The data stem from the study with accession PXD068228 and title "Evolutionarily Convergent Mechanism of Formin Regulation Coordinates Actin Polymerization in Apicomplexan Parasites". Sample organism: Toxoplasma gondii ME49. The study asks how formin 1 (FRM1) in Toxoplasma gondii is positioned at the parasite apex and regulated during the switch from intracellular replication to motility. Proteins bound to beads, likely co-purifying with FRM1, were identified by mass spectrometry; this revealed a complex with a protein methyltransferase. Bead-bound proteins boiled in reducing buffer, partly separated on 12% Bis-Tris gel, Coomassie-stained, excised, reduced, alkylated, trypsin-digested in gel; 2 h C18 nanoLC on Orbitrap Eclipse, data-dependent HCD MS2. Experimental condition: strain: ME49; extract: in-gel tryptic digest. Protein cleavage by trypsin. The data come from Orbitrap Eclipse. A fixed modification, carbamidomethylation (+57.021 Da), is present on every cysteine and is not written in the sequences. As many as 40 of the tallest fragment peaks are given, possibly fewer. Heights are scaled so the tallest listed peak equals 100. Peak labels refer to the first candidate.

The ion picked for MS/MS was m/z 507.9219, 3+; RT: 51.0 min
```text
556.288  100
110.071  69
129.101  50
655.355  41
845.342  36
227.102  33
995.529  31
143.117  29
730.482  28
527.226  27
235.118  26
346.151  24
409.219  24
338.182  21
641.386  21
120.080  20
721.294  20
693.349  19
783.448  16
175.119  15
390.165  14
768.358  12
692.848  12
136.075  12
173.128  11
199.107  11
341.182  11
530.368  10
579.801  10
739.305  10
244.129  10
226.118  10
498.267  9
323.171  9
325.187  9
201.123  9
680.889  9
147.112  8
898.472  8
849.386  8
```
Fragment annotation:
mz,ion
110.071,imm. H
120.080,imm. F
136.075,imm. Y
175.119,y1
199.107,internal PE-CO
227.102,internal PE
235.118,b2
244.129,internal DK
341.182,internal PDK
346.151,b3-H2O
390.165,internal PEY
409.219,y3
498.267,y8²⁺
527.226,b4
556.288,y4
579.801,y9²⁺
655.355,y5
692.848,y11²⁺
693.349,y11²⁺+i
721.294,b6-H2O
739.305,b6
783.448,y6
849.386,b7-H2O
898.472,y7
995.529,y8
ID: HPEYPDKVFSFR, probability 0.99
PTMs: none
Formula: C72H100N18O19
Calculated mass: 1520.7412 Da
Error: +1.7 ppm
Matched intensity: 68%
Backbone bonds with an ion: 10 of 11
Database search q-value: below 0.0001
From protein: mannosyl-oligosaccharide glucosidase (TGME49_242020, S8GPY2)
Protein's organism: Toxoplasma gondii
Order not fixed by the main ion series: S10-F11